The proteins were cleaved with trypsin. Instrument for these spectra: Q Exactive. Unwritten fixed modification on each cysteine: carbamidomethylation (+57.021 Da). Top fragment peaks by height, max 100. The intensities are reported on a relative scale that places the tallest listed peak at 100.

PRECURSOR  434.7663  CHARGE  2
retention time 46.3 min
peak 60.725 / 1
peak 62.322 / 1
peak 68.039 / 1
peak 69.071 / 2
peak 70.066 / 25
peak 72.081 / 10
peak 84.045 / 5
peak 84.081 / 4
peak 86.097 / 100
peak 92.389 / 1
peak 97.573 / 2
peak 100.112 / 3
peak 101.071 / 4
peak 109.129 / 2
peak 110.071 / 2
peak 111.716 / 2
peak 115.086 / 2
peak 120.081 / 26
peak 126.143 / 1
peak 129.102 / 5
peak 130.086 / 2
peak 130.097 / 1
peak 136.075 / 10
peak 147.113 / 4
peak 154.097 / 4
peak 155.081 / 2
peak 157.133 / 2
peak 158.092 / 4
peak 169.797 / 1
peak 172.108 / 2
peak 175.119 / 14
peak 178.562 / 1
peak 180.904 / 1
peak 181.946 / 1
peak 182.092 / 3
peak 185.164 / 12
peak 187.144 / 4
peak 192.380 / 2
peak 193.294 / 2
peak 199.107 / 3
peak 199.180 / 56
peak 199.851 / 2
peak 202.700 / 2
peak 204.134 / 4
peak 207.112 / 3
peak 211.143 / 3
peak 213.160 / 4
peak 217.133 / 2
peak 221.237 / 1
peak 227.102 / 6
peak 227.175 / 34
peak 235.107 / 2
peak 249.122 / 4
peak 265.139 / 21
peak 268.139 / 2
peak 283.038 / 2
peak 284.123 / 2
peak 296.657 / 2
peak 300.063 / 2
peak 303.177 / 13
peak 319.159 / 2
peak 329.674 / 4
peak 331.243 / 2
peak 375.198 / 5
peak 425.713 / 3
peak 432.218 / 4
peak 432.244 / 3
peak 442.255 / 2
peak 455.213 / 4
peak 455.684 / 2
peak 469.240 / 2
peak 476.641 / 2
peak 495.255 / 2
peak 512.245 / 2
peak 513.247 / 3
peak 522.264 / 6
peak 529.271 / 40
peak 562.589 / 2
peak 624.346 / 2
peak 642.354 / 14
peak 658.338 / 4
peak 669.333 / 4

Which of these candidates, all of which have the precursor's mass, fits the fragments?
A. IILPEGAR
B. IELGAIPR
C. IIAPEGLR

Answer: A

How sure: near certain
Ion assignments: Imm-L/I at 86.10, a2+ at 199.18, y5+ at 529.27, b2+ at 227.18, Imm-P at 70.07, y5++ at 265.14, y6+ at 642.35, y1+ at 175.12, y3+ at 303.18, int PE at 227.10, Imm-E-H2O at 84.05, y4+ at 432.22, y1-NH3+ at 158.09, int PE-CO at 199.11, int LP at 211.14, y5-NH3+ at 512.25, int PEG at 284.12, y6-H2O+ at 624.35